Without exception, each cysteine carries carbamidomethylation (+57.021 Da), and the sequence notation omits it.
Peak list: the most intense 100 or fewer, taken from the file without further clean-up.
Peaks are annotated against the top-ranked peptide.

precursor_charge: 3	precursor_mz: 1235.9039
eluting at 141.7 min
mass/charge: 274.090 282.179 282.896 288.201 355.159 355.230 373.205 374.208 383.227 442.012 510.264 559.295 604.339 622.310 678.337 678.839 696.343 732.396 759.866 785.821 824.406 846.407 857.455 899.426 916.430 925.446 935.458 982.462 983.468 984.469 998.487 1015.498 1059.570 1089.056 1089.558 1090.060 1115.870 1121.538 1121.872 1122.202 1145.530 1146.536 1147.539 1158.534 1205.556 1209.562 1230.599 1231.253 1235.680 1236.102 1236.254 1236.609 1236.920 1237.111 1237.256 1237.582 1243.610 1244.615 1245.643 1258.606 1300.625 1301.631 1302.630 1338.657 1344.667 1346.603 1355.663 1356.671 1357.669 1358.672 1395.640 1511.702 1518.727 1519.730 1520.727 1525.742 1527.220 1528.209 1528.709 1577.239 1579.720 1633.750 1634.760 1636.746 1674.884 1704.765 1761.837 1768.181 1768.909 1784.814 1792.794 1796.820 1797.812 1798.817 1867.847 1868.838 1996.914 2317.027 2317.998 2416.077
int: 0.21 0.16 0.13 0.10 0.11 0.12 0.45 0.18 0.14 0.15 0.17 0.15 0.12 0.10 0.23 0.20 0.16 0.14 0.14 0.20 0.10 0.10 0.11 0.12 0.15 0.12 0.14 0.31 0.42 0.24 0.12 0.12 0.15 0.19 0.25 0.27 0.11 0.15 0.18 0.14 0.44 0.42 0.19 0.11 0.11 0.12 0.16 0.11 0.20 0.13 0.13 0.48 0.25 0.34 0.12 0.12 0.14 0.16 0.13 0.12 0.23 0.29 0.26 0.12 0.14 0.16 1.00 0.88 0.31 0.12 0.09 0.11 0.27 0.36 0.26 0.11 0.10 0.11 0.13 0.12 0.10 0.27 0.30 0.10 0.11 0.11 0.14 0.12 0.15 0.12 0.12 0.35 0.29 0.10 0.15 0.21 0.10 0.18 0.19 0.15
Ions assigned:
y3+: 373.205
y4+: 510.264
y5+: 696.343
y6+: 824.406
y7+: 925.446
y8+: 982.462
y9+: 1145.530
y10+: 1258.606
y11+: 1355.663
y11++: 678.337
y12+: 1518.727
y12++: 759.866
y13+: 1633.750
y14+: 1796.820
y15+: 1867.847
y16+: 1996.914
y23++: 1395.640
b9+: 916.430
b10+: 1015.498
b3-H2O+: 282.179
b4-H2O+: 383.227
int YPI: 374.208
y11++ isotope: 678.839
y9+ isotope: 1146.536
y9+ 2nd isotope: 1147.539
y11+ isotope: 1356.671
y11+ 2nd isotope: 1357.669
y11+ 3rd isotope: 1358.672
y12+ isotope: 1519.730
y12+ 2nd isotope: 1520.727
y13+ isotope: 1634.760
y14+ isotope: 1797.812
y14+ 2nd isotope: 1798.817
y15+ isotope: 1868.838
Candidates, best first: {"VLSTNTDGQVEFVSTMEAYDYPIYGTQWHPEK": 0.98}
Molecular formula: C167H241N39O55S
Calculated mass: 3704.6981 Da
Mass error: -2.2 ppm
Matched intensity: 46%
Organism: Sparus aurata
Measured neutral mass: 3704.690 Da
Residues whose order the peaks leave open: V1-Q9, E11-M16, P30-K32

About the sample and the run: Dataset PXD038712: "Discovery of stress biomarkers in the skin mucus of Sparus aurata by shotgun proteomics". Biological source: Sparus aurata. Experimental condition: material: skin mucus; treatment: hypoxia. Protease used: trypsin. Spectra from Q Exactive.